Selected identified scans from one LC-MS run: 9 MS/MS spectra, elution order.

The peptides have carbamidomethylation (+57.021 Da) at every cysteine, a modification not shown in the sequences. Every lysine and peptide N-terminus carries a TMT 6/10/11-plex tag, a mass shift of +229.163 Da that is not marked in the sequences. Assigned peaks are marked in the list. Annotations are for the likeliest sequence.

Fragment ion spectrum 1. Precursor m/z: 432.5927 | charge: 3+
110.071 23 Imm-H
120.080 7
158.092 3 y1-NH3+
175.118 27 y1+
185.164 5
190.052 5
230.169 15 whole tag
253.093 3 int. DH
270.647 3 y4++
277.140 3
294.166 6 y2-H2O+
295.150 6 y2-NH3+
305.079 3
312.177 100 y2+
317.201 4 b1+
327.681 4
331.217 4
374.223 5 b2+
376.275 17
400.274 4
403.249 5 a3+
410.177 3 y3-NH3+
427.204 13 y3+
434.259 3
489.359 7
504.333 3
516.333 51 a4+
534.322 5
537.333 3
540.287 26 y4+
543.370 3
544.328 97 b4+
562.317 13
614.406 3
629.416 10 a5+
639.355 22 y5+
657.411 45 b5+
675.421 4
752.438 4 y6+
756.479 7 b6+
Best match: SGGLLVIDHR
Chance of being right: 99%
Other candidates: nothing close
Theoretical neutral mass: 1294.7560 Da | Share of listed intensity explained: 84% | Taxon: Felis catus

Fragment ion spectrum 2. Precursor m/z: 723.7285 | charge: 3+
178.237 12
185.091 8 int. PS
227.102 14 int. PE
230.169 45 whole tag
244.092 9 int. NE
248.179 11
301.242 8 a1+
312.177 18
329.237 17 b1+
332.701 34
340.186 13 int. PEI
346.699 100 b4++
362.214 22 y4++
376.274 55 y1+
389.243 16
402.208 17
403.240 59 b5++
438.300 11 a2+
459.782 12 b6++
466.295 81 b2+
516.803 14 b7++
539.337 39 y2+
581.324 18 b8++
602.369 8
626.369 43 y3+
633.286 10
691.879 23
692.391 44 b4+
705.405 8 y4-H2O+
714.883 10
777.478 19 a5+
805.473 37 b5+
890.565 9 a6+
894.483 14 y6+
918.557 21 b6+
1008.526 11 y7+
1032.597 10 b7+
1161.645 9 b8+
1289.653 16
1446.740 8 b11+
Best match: VHPEIINENGNPSYK
Chance of being right: 99%
Other candidates: nothing close
Theoretical neutral mass: 2168.1632 Da | Share of listed intensity explained: 81% | Taxon: Felis catus

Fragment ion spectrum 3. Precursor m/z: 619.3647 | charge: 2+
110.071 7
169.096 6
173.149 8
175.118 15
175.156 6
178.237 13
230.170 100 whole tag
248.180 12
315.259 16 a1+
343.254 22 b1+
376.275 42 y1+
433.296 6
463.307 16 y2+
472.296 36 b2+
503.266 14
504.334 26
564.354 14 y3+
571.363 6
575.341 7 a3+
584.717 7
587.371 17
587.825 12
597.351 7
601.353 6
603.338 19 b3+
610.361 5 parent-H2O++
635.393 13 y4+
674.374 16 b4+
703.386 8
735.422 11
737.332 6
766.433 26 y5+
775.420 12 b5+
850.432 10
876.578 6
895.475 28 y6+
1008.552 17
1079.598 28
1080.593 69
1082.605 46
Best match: LEMATSK
Chance of being right: 99%
Other candidates: nothing close
Theoretical neutral mass: 1236.7154 Da | Share of listed intensity explained: 50% | Taxon: Felis catus

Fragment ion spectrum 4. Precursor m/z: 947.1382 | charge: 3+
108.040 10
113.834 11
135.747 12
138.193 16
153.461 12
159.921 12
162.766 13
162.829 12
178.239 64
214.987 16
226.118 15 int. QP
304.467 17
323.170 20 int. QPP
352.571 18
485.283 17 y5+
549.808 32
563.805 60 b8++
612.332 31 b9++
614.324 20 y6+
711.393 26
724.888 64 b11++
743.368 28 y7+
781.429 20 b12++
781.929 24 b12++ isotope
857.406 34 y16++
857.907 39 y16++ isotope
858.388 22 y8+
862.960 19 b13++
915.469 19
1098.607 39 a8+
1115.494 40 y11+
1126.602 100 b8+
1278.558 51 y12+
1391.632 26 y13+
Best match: IRGPEESQPPQLYAADDEEAPAAR
Chance of being right: 90%
Other candidates: nothing close
Theoretical neutral mass: 2838.3987 Da | Share of listed intensity explained: 70% | Taxon: Felis catus

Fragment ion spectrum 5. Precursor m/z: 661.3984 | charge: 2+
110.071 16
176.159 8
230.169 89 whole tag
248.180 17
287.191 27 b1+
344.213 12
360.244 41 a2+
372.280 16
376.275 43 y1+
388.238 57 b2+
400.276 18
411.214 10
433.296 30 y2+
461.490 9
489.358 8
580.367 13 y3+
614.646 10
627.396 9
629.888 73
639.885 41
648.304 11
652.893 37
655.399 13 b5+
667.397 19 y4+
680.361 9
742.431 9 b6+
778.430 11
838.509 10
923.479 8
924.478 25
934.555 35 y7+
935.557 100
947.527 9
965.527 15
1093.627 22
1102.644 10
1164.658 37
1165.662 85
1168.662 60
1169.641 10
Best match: GTPGLSFGK
Chance of being right: 99%
Other candidates: nothing close
Theoretical neutral mass: 1320.7807 Da | Share of listed intensity explained: 35% | Taxon: Felis catus

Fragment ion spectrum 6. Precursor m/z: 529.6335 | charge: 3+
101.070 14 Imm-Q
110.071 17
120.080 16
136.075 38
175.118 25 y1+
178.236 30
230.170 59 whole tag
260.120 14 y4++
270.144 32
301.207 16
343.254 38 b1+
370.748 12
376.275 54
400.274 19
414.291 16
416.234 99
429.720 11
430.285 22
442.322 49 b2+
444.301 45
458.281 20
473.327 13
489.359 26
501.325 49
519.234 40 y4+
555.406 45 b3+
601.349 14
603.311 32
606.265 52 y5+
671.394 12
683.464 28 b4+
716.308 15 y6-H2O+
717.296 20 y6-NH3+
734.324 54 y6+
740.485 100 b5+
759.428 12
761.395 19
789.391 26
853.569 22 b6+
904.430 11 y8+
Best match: LVLQGLQSPSCR
Chance of being right: 99%
Other candidates: nothing close
Theoretical neutral mass: 1585.8813 Da | Share of listed intensity explained: 47% | Taxon: Felis catus

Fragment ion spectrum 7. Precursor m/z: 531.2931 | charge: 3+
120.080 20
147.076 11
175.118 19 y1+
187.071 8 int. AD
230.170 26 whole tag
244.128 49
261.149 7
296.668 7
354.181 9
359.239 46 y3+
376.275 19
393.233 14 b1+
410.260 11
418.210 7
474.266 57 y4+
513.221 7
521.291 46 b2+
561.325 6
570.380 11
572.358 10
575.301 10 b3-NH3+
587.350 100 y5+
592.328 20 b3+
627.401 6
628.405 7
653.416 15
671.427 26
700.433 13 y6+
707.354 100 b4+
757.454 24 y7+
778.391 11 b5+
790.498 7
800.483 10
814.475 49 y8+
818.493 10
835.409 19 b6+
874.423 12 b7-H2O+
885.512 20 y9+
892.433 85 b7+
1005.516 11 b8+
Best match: YQADAGGLLDLAR
Chance of being right: 99%
Other candidates: nothing close
Theoretical neutral mass: 1590.8569 Da | Share of listed intensity explained: 73% | Taxon: Felis catus

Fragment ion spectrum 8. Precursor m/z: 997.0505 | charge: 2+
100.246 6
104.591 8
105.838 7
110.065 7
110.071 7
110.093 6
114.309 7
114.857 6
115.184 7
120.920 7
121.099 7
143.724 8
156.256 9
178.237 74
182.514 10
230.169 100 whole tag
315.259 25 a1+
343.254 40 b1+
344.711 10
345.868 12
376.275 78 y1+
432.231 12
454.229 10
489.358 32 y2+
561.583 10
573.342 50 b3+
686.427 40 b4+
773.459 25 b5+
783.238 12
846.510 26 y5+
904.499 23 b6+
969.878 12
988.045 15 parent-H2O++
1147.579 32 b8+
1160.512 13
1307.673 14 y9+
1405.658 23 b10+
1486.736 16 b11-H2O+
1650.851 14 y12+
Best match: LTELSMQDEEVIK
Chance of being right: 99%
Other candidates: nothing close
Theoretical neutral mass: 1992.0855 Da | Share of listed intensity explained: 68% | Taxon: Felis catus

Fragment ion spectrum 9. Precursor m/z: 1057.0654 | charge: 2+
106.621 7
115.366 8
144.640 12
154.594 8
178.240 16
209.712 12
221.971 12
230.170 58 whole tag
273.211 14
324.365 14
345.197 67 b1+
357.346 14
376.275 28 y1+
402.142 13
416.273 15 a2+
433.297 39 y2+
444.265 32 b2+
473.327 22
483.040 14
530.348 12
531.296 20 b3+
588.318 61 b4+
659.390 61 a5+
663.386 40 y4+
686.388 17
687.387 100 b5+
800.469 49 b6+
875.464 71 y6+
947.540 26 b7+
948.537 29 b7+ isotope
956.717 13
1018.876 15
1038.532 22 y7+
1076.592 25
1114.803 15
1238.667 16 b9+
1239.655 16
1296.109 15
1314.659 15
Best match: DVSGVLFQYPDTEGK
Chance of being right: 99%
Other candidates: nothing close
Theoretical neutral mass: 2112.1145 Da | Share of listed intensity explained: 70% | Taxon: Felis catus

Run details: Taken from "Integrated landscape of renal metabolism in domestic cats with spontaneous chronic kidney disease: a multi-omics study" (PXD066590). In terms of species, the sample is from Felis catus. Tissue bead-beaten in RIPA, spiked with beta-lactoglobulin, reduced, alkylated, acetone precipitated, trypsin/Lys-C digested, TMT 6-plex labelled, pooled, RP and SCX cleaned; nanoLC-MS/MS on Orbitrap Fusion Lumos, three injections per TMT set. Experimental condition: material: kidney cortex. Digestion was done with trypsin. The instrument was Orbitrap Fusion Lumos.